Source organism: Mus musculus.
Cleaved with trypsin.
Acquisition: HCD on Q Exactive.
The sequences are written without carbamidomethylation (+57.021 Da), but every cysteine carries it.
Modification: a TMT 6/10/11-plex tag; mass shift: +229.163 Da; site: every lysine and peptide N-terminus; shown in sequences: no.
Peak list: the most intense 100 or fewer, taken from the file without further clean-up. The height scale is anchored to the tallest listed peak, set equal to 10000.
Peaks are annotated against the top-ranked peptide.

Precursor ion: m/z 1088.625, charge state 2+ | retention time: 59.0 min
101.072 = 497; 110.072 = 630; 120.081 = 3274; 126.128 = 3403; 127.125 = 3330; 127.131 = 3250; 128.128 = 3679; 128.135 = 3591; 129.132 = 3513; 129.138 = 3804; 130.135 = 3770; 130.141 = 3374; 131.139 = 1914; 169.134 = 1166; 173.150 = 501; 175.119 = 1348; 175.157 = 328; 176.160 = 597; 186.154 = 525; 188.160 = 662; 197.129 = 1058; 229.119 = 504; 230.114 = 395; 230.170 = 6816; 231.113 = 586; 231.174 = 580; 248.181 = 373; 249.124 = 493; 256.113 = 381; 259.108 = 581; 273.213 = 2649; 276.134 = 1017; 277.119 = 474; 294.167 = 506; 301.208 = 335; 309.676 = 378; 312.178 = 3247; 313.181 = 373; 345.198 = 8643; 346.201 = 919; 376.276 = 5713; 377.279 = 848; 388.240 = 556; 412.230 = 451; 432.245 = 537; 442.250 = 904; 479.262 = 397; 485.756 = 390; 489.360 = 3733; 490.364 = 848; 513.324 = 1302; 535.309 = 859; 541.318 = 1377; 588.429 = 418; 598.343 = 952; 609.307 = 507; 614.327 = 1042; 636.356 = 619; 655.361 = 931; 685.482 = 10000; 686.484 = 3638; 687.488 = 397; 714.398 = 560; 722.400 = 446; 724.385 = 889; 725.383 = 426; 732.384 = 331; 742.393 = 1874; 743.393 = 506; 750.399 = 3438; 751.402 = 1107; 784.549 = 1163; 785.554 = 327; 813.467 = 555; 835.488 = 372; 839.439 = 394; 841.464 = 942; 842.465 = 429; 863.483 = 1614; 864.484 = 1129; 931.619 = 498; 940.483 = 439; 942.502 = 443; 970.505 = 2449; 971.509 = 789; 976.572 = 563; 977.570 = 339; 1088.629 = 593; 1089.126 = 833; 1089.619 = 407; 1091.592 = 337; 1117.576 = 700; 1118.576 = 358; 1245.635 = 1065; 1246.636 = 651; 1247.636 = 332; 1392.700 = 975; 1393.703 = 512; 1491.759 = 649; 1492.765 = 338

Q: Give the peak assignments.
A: 376.28 = y1; 489.36 = y2; 588.43 = y3; 685.48 = y4; 784.55 = y5; 931.62 = y6; 345.20 = b1; 442.25 = b2; 541.32 = b3; 598.34 = b4; 655.36 = b5; 742.39 = b6; 841.46 = b7; 970.51 = b8; 1117.58 = b9; 1245.64 = b10; 1392.70 = b11; 1491.76 = b12; 724.39 = b6-H2O; 513.32 = a3; 714.40 = a6; 813.47 = a7; 1088.63 = parent++; 169.13 = int. PV-CO; 197.13 = int. PV; 229.12 = int. VE; 249.12 = int. EF-CO; 259.11 = int. EF-H2O; 276.13 = int. FQ; 277.12 = int. EF; 101.07 = imm. Q; 120.08 = imm. F; 230.17 = whole tag; 126.13 = reporter; 127.13 = reporter; 127.13 = reporter; 128.13 = reporter; 128.14 = reporter; 129.13 = reporter; 129.14 = reporter; 130.14 = reporter; 130.14 = reporter; 131.14 = reporter; 231.17 = whole tag M+1; 346.20 = b1 M+1; 377.28 = y1 M+1; 490.36 = y2 M+1; 686.48 = y4 M+1; 687.49 = y4 M+2; 725.38 = b6-H2O M+1; 743.39 = b6 M+1; 785.55 = y5 M+1; 842.47 = b7 M+1; 971.51 = b8 M+1; 1089.13 = parent++ M+1; 1089.62 = parent++ M+2; 1118.58 = b9 M+1; 1246.64 = b10 M+1; 1247.64 = b10 M+2; 1393.70 = b11 M+1; 1492.77 = b12 M+1

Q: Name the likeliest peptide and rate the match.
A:
1) DPVGGSVEFQFVPVLK: very strong

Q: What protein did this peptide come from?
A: Ryanodine receptor 1 (Ryr1, E9PZQ0), residues 1830 to 1845 (other genes whose proteins hold it: 1).